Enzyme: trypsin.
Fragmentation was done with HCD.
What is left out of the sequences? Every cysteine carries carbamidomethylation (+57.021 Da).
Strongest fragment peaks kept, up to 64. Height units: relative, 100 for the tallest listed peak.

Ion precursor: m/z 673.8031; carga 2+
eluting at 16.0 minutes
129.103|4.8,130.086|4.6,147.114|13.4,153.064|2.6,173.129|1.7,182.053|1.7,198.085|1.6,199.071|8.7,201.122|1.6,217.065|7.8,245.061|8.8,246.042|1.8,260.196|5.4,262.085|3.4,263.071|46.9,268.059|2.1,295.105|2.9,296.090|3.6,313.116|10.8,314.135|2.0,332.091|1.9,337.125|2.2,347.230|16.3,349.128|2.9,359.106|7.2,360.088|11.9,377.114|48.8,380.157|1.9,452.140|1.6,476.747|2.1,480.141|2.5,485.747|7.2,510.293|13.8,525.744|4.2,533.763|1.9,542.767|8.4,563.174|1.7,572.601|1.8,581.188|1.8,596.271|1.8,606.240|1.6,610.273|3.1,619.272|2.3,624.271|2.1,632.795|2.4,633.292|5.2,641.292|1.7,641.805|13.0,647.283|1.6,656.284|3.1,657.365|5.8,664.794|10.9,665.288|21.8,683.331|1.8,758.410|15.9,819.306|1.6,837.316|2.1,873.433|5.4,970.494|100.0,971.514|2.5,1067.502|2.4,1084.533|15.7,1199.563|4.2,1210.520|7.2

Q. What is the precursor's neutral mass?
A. A neutral mass of 1345.592 Da follows from (m/z − 1.00728) × 2.

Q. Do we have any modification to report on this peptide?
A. Yes - oxidation on M1.

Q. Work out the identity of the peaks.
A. y1 = 147.114, y2 = 260.196, y3 = 347.230, y4 = 510.293, y5 = 657.365, y6 = 758.410, y7 = 873.433, y8 = 970.494, y8++ = 485.747, y9 = 1084.533, y9++ = 542.767, y10 = 1199.563, b2 = 263.071, b3 = 377.114, b7 = 837.316, y1-H2O = 129.103, y1-NH3 = 130.086, y8-H2O++ = 476.747, y9-NH3 = 1067.502, y9-H2O++ = 533.763, b2-CH4SO = 199.071, b2-H2O = 245.061, b3-CH4SO = 313.116, b3-H2O = 359.106, b3-NH3 = 360.088, b7-H2O = 819.306, p-CH4SO++ = 641.805, p-H2O++ = 664.794, p-NH3++ = 665.288, internal SL-CO = 173.129, internal SL = 201.122, internal PDT = 314.135, internal PDTFY = 624.271

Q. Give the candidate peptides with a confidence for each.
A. M[Oxidation]DNPDTFYSLK
ID confidence: secure, 99%

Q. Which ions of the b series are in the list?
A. b2, b3 and b7.

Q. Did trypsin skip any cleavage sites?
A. No, none.